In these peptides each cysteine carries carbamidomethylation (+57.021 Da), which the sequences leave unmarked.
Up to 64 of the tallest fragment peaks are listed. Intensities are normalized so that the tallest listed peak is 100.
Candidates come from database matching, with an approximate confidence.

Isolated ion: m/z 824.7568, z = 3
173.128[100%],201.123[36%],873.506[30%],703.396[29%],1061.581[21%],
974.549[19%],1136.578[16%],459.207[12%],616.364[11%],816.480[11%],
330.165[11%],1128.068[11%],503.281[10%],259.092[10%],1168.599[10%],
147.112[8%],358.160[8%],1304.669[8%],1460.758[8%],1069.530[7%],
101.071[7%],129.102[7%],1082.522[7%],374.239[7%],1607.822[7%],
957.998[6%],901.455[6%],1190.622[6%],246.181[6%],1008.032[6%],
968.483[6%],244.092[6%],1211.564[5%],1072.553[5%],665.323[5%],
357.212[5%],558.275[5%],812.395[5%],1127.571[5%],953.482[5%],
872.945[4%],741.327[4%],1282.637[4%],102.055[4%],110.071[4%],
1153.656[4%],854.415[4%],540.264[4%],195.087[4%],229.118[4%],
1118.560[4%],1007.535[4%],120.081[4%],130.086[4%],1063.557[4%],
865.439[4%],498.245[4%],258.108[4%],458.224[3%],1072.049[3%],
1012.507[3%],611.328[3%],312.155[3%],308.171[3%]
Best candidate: TVEEVLGHFGVNESTGLSLEQVK (99%)
Elemental formula: C108H174N28O38
Monoisotopic mass: 2471.2544 Da
Error: -2.3 ppm
Bond coverage: 21 of 22
Protein: Sarcoplasmic/endoplasmic reticulum calcium ATPase 2 (ATP2A2, P16615)
Organism: Homo sapiens
Order taken from the database: T1-V2
Identified fragments:
173.128[100%] <a2>,201.123[36%] <b2>,873.506[30%] <y8>,703.396[29%] <y6>,1061.581[21%] <y10>,
974.549[19%] <y9>,1136.578[16%] <y21^2+>,459.207[12%] <b4>,616.364[11%] <y5>,816.480[11%] <y7>,
330.165[11%] <b3>,1128.068[11%] <y21-17^2+>,503.281[10%] <y4>,259.092[10%] <int(EE)>,1168.599[10%] <b11>,
147.112[8%] <y1>,358.160[8%] <int(VEE)>,1304.669[8%] <y12>,1460.758[8%] <y14>,1069.530[7%] <b10>,
101.071[7%] <imm(Q)>,129.102[7%] <y1-18>,1082.522[7%] <unassigned>,374.239[7%] <y3>,1607.822[7%] <y15>,
957.998[6%] <y18^2+>,901.455[6%] <y17^2+>,1190.622[6%] <y11>,246.181[6%] <y2>,1008.032[6%] <y19^2+ M+1>,
968.483[6%] <unassigned>,244.092[6%] <int(NE)>,1211.564[5%] <unassigned>,1072.553[5%] <y20^2+ M+1>,665.323[5%] <unassigned>,
357.212[5%] <y3-17>,558.275[5%] <b5>,812.395[5%] <unassigned>,1127.571[5%] <y21-18^2+>,953.482[5%] <unassigned>,
872.945[4%] <y16^2+>,741.327[4%] <unassigned>,1282.637[4%] <b12>,102.055[4%] <imm(E)>,110.071[4%] <imm(H)>,
1153.656[4%] <unassigned>,854.415[4%] <unassigned>,540.264[4%] <b5-18>,195.087[4%] <int(GH)>,229.118[4%] <int(VE)>,
1118.560[4%] <unassigned>,1007.535[4%] <y19^2+>,120.081[4%] <imm(F)>,130.086[4%] <y1-17>,1063.557[4%] <unassigned>,
865.439[4%] <b8>,498.245[4%] <unassigned>,258.108[4%] <int(EQ)>,458.224[3%] <int(SLEQ)>,1072.049[3%] <y20^2+>,
1012.507[3%] <b9>,611.328[3%] <unassigned>,312.155[3%] <b3-18>,308.171[3%] <int(LGH)>

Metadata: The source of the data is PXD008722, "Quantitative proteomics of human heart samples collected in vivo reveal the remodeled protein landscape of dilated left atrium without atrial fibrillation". This sample is of Homo sapiens origin. Experimental condition: material: right atrium biopsy; clinical group: mitral valve regurgitation; fraction: 2. Digest: trypsin. MS/MS on Q Exactive, fragmentation by HCD.